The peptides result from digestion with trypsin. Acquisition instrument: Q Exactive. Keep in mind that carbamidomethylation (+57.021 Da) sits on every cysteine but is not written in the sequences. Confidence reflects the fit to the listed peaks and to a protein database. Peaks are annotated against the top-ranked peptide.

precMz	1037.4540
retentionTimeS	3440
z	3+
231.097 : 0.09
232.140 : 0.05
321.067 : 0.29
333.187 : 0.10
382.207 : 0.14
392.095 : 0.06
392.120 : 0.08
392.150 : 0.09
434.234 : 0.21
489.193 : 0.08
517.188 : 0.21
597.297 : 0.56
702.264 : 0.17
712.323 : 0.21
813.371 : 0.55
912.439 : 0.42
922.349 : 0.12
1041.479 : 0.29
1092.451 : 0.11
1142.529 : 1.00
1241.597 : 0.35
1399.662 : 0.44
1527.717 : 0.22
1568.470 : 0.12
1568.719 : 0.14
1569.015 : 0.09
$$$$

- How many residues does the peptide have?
  Residue count: 29.

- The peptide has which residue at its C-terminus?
  Arginine (R)

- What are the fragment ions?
  y2 at 232.140 | y3 at 333.187 | y4 at 434.234 | y5 at 597.297 | y6 at 712.323 | y7 at 813.371 | y8 at 912.439 | y9 at 1041.479 | y10 at 1142.529 | y11 at 1241.597 | y13 at 1399.662 | y15 at 1527.717 | b2 at 321.067 | b4 at 517.188 | b6 at 702.264 | b8 at 922.349 | b10 at 1092.451 | a4 at 489.193 | internal TE at 231.097 | internal PVGQ at 382.207

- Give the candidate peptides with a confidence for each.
  CCPVGQGYGLTETCGAGTVTEVTDYTTGR
How sure: confident

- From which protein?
  long-chain-fatty-acid--CoA ligase (ACSL4, F1MBW3), residues 461 to 489.

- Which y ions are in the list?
  y2, y3, y4, y5, y6, y7, y8, y9, y10, y11, y13 and y15.